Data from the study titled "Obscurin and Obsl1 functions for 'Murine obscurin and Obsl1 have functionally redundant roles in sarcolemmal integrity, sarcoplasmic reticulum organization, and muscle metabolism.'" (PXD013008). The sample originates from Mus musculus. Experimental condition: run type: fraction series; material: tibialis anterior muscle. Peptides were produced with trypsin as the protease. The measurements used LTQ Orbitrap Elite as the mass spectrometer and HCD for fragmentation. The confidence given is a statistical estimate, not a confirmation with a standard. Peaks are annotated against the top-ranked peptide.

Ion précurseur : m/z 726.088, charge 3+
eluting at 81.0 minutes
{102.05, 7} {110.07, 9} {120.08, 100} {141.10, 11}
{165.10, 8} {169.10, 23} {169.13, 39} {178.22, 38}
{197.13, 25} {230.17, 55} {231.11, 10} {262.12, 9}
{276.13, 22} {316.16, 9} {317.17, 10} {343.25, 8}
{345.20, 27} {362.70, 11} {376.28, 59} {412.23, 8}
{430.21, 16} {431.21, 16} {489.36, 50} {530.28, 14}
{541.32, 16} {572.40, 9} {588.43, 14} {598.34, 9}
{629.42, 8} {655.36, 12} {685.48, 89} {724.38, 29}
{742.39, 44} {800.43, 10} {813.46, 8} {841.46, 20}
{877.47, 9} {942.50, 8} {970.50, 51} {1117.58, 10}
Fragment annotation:
102.05 → immonium E
120.08 → immonium F
169.13 → internal PV-CO
197.13 → internal PV
230.17 → cleaved tag
276.13 → internal FQ
345.20 → b1+
376.28 → y1+
489.36 → y2+
541.32 → b3+
588.43 → y3+
598.34 → b4+
655.36 → b5+
685.48 → y4+
724.38 → b6-H2O+
742.39 → b6+
813.46 → a7+
841.46 → b7+
970.50 → b8+
1117.58 → b9+
Interpretation: [TMT6plex]-DPVGGSVEFQFVPVLK[TMT6plex] [0.99]
Formula: C97[13C]8H164N20[15N]2O27
Calculated monoisotopic mass: 2175.2345 Da
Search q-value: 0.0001
Neutral mass: 2175.242 Da
Residues whose order the peaks leave open: P2-V3, Q10-V12